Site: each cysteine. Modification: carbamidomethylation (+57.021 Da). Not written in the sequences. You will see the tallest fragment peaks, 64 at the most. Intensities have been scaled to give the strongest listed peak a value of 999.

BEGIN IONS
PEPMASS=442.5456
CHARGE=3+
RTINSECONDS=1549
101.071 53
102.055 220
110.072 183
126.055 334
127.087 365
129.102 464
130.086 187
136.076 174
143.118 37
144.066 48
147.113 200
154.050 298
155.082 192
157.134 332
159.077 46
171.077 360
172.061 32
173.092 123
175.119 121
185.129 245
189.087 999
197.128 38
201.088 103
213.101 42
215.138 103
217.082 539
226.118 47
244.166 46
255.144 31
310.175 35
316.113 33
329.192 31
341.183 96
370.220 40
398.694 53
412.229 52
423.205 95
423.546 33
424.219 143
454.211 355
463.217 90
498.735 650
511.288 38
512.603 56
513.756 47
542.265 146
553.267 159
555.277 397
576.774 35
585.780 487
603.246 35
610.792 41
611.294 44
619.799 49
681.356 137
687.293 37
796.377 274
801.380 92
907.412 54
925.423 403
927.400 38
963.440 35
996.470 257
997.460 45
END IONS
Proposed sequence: SELAEDKENYK (99%)
Theoretical neutral mass: 1324.6147 Da | Organism: Homo sapiens | Observed mass: 1324.615 Da
Peaks accounted for: 102.06 (imm E), 129.10 (y1-H2O), 130.09 (y1-NH3), 136.08 (imm Y), 147.11 (y1), 157.13 (internal LA-CO), 173.09 (internal AE-CO), 185.13 (internal LA), 189.09 (a2), 201.09 (internal AE), 217.08 (b2), 310.18 (y2), 316.11 (internal AED), 341.18 (y5(2+)), 398.69 (y6(2+)), 424.22 (y3), 454.21 (y7-H2O(2+)), 463.22 (y7(2+)), 498.74 (y8(2+)), 553.27 (y4), 555.28 (y9(2+)), 610.79 (y10-H2O(2+)), 611.29 (y10-H2O(2+)+i), 619.80 (y10(2+)), 681.36 (y5), 796.38 (y6), 907.41 (y7-H2O), 925.42 (y7), 996.47 (y8)

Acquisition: Source organism: Homo sapiens. Conditions of this sample: material: lung tissue; clinical group: lung adenocarcinoma tumor; method: nanoLC-MS/MS, Q Exactive Plus, data-dependent, label-free. Peptides were fragmented with HCD.